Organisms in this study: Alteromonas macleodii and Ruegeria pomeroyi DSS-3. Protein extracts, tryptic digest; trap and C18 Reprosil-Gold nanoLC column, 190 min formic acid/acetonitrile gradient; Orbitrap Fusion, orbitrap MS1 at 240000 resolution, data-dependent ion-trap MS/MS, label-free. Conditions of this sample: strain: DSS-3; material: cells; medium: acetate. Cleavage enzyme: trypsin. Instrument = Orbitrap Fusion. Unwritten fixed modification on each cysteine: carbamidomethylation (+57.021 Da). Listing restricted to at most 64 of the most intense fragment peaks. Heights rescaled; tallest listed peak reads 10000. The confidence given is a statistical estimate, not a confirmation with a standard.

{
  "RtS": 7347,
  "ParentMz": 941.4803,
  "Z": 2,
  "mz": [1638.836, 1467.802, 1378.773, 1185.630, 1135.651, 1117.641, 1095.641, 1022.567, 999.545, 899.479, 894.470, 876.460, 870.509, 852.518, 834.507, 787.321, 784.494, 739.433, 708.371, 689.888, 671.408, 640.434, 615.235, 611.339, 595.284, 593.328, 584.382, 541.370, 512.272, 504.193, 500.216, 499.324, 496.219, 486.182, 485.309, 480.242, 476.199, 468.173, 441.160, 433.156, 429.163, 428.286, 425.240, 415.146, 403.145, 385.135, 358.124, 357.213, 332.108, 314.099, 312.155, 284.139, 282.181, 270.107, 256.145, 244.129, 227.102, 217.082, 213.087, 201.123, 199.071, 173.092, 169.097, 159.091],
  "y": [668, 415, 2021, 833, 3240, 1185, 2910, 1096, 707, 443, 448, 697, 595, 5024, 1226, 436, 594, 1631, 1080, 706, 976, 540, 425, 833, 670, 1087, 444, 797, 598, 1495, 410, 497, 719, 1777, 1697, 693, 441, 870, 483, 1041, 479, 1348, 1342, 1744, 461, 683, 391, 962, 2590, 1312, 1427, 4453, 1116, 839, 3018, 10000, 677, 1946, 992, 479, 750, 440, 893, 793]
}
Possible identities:
#1 TDDTAPWPDVLSVKLPQ - 99%
Precursor error: -3.2 ppm
Bond coverage: 11 of 16
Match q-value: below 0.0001
Source protein: Multidrug resistance protein MdtA-like barrel-sandwich hybrid domain-containing protein (SPO0111, Q5LWQ4)
Protein's organism: Ruegeria pomeroyi
Precursor neutral mass: 1880.946 Da
Fragment ions:
y2 +PQ: 244.129
y3 +L: 357.213
y4 +K: 485.309
y5 +V: 584.382
y6 +S: 671.408
y7 +L: 784.494
y10 +PDV: 1095.641
y12 +PW: 1378.773
y12 2+: 689.888
b2 +TD: 217.082
b3 +D: 332.108
b4 +T: 433.156
b5 +A: 504.193
b7 +PW: 787.321
b15: 1638.836
y2-NH3: 227.102
b2-H2O: 199.071
b3-H2O: 314.099
b4-H2O: 415.146
b5-H2O: 486.182
a5: 476.199
int(AP): 169.097
int(TA): 173.092
int(PD): 213.087
int(PW-CO): 256.145
int(PW): 284.139
int(PDV): 312.155
int(DDTA): 403.145
int(PDVL): 425.240
int(LSVK): 428.286
int(PWPD): 496.219
int(PWPDV): 595.284
int(PDVLSV): 611.339
int(PWPDVL): 708.371
imm W: 159.091
Apparently also in the isolation window: LSVDPALWEGLSNPAALK/2 at m/z 941.01, with b2 201.123, y5 499.324, b5 512.272, y9 870.509, y10 999.545, y11 1185.630